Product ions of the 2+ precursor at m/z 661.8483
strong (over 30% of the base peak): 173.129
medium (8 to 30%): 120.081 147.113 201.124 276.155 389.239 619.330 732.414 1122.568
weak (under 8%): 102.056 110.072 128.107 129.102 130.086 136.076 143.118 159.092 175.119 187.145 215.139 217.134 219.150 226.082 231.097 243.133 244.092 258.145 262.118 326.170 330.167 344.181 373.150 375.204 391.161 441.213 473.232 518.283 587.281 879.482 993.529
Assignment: SIENFITEIEK
Probability correct: 99%
Modifications: none | Formula: C59H95N13O21 | Calculated monoisotopic mass: 1321.6765 Da | Error: +4.2 ppm | Intensity explained: 88% | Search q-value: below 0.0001 | Protein match: Protein containing ALS2cr12 (ALS2CR12) signature (pals-32, O16898) | Location: 342-352 | Order not fixed by the main ion series: S1-I2
Ion assignments: 147.113: y(1)+ | 276.155: y(2)+ | 389.239: y(3)+ | 518.283: y(4)+ | 619.330: y(5)+ | 732.414: y(6)+ | 879.482: y(7)+ | 993.529: y(8)+ | 1122.568: y(9)+ | 201.124: b(2)+ | 330.167: b(3)+ | 129.102: y(1)-H2O+ | 130.086: y(1)-NH3+ | 258.145: y(2)-H2O+ | 173.129: a(2)+ | 187.145: int(IT-CO) | 215.139: int(IT) | 226.082: int(EN-H2O) | 231.097: int(TE) | 243.133: int(IE) | 244.092: int(EN) | 262.118: int(NF) | 326.170: int(ITE-H2O) | 344.181: int(ITE) | 373.150: int(ENF-H2O) | 375.204: int(NFI) | 391.161: int(ENF) | 102.056: E immonium | 120.081: F immonium

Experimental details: Organisms in this study: Caenorhabditis elegans and Homo sapiens. Proteolytic enzyme: trypsin. Fragmentation was carried out by HCD, with Q Exactive HF as the instrument.